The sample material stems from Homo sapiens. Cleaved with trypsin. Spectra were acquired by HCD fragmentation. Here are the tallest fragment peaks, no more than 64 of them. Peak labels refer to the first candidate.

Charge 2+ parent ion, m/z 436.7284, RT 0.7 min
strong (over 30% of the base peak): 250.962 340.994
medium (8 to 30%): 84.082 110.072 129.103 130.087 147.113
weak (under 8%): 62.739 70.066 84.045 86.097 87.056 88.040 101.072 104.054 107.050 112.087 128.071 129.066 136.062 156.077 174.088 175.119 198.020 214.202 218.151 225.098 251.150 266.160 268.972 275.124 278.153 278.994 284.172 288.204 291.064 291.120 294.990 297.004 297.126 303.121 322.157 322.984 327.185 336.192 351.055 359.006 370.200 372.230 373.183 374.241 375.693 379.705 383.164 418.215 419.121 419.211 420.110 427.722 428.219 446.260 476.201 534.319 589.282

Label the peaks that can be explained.
147.113 [y1], 284.172 [y2], 534.319 [y4], 336.192 [y5^2+], 379.705 [y6^2+], 476.201 [b4], 589.282 [b5], 129.103 [y1-H2O], 130.087 [y1-NH3], 266.160 [y2-H2O], 87.056 [a1], 174.088 [a2], 427.722 [parent-H2O^2+], 428.219 [parent-NH3^2+], 84.082 [immonium K-NH3], 86.097 [immonium L/I], 110.072 [immonium H]

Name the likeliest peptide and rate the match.
NSHHIHK 99%

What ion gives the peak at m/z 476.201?
m/z 476.201 is b4: the first 4 residues (NSHH), charge 1+.

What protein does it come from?
Wings apart-like protein homolog (WAPL, Q7Z5K2), residues 179 to 185.

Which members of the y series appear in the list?
y1, y2, y4, y5 and y6.

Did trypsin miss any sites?
It has none.